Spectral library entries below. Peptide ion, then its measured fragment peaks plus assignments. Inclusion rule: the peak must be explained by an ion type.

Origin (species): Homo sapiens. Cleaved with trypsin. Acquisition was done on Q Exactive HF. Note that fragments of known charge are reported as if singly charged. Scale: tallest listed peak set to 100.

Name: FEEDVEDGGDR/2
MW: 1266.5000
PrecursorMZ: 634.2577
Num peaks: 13
158.093 12 y1-NH3
175.119 41 y1
249.122 100 a2
277.118 62 b2
404.189 82 y4
519.215 41 y5
630.247 23 y6-H2O
648.262 70 y6
747.325 75 y7
862.354 57 y8
973.386 23 y9-H2O
991.399 85 y9
1120.434 16 y10
Confidence in the match: very high, 99%

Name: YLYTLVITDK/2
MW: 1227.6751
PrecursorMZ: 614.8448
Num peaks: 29
147.113 11 y1
185.164 5 internal-LV-CO
187.144 2 internal-TL-CO
197.128 3 internal-TL-H2O
213.160 6 internal-LV
215.139 12 internal-TL
237.123 5 internal-YT-CO
244.130 2 y2-H2O
247.107 6 internal-YT-H2O
249.159 100 a2
262.138 9 y2
265.118 6 internal-YT
277.154 27 b2
314.207 14 internal-TLV
345.174 2 y3-H2O
360.190 23 internal-LYT-H2O
363.186 33 y3
378.202 12 internal-LYT
427.290 4 internal-TLVI
458.256 7 y4-H2O
476.270 41 y4
491.283 2 internal-LYTL
523.253 2 b4-H2O
575.339 17 y5
688.424 19 y6
789.471 24 y7
934.517 5 y8-H2O
952.533 41 y8
1065.607 6 y9
Confidence in the match: very high, 99%

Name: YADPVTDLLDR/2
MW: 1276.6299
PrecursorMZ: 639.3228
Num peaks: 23
158.092 7 y1-NH3
169.133 28 internal-PV-CO
173.128 10 internal-VT-CO
175.119 55 y1
183.113 11 internal-VT-H2O
185.091 10 internal-DP-CO
187.072 5 internal-AD
197.128 15 internal-PV
201.123 14 internal-VT
207.113 60 a2
213.087 11 internal-DP
229.117 7 internal-DL
235.108 21 b2
312.157 5 internal-DPV
350.135 14 b3
464.757 8 y8(2+)
516.313 18 y4
631.342 12 y5
732.386 66 y6
831.450 20 y7
928.508 100 y8
1043.535 22 y9
1114.562 6 y10
Confidence in the match: very high, 99%

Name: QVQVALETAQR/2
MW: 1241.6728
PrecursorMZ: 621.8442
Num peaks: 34
158.092 2 y1-NH3
171.112 2 internal-VA
175.119 18 y1
185.128 3 internal-AL
200.104 2 internal-AQ
200.139 40 a2
210.123 22 b2-H2O
211.107 15 b2-NH3
215.138 8 internal-LE-CO
228.134 21 b2
231.097 2 internal-ET
243.133 18 internal-LE
286.150 5 y2-NH3
299.170 3 internal-QVA
303.176 3 y2
338.181 18 b3-H2O
339.165 55 b3-NH3
356.190 16 b3
374.212 4 y3
437.249 6 b4-H2O
438.235 13 b4-NH3
475.261 26 y4
586.289 6 y5-H2O
604.305 32 y5
699.376 2 y6-H2O
700.363 2 y6-NH3
717.388 47 y6
771.402 2 y7-NH3
788.425 100 y7
887.493 57 y8
997.540 6 y9-H2O
998.529 18 y9-NH3
1015.551 74 y9
1114.609 5 y10
Confidence in the match: very high, 99%